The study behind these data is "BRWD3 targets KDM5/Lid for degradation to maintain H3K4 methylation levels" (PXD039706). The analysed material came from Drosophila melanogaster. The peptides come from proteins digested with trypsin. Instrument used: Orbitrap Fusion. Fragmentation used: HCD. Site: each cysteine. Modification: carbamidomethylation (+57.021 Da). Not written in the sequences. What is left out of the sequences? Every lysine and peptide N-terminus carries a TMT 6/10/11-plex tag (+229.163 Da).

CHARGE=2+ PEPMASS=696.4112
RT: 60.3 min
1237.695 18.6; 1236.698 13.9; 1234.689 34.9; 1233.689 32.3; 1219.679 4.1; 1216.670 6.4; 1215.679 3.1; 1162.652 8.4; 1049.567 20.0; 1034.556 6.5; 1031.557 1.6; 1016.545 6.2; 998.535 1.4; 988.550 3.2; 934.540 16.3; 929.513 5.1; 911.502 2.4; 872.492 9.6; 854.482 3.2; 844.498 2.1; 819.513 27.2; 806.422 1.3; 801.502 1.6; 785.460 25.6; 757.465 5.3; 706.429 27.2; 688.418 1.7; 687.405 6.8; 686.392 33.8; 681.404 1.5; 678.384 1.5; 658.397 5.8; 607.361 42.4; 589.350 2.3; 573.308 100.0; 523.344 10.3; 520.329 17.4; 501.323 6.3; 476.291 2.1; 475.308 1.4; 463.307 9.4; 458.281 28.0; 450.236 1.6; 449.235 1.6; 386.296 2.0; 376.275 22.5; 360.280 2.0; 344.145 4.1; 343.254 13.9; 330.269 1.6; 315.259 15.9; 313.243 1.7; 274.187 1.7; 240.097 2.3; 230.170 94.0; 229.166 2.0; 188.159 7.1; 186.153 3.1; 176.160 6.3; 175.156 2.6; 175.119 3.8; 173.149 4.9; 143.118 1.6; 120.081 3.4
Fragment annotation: cleaved tag (230.170), a1 (315.259), b1 (343.254), int(DDI) (344.145), y1 (376.275), b2 (458.281), y2 (463.307), y3 (520.329), b3 (573.308), y4-18 (589.350), y4 (607.361), a4 (658.397), b4 (686.392), p-18^2 (687.405), y5-18 (688.418), y5 (706.429), a5 (757.465), b5 (785.460), y6-18 (801.502), y6 (819.513), a6 (844.498), b6-18 (854.482), b6 (872.492), b7-18 (911.502), b7 (929.513), y7 (934.540), a8 (988.550), b8-18 (998.535), b8 (1016.545), y8-18 (1031.557), y8 (1049.567)
Top candidate: IDDIVSGSK (high, 99%)
Cleavages seen: 8 of 8 | Source protein: T-complex protein 1 subunit gamma (CCT3, P48605) | Taxon: Drosophila melanogaster | Neutral mass: 1390.808 Da